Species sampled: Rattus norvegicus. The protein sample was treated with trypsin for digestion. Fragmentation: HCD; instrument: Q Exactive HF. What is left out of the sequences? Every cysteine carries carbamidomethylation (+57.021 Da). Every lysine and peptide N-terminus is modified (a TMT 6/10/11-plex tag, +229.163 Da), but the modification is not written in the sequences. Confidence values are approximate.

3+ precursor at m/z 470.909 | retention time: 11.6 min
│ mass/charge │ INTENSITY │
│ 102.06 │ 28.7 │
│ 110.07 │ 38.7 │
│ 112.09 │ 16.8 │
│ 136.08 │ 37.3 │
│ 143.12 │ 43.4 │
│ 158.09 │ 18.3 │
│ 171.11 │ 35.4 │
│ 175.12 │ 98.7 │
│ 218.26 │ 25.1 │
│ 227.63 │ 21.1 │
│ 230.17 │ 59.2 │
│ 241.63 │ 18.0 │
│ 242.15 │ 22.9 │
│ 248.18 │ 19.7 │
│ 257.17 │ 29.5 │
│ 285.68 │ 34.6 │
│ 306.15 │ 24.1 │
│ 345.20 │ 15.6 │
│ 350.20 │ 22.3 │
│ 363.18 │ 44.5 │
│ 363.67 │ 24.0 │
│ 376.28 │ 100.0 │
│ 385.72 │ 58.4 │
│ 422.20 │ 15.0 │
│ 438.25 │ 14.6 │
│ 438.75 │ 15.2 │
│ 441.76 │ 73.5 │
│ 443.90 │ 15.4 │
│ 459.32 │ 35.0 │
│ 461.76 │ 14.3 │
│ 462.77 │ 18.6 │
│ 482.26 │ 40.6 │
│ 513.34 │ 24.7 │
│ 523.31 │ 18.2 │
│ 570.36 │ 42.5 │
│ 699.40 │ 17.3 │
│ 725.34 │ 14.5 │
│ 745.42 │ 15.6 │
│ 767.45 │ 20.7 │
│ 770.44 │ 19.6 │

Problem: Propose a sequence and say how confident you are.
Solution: DHENYM[+15.9949]K
Chance of being right: 0.99

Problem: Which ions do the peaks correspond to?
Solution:
376.28 → y1
230.17 → whole tag
363.18 → b4 2+
482.26 → b2
110.07 → imm H
136.08 → imm Y
459.32 → y2-CH4SO
102.06 → imm E
306.15 → b3 2+
523.31 → y2
241.63 → b2 2+
345.20 → b1
725.34 → b4

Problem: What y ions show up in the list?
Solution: y1 and y2.

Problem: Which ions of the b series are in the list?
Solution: b1, b2, b3 and b4.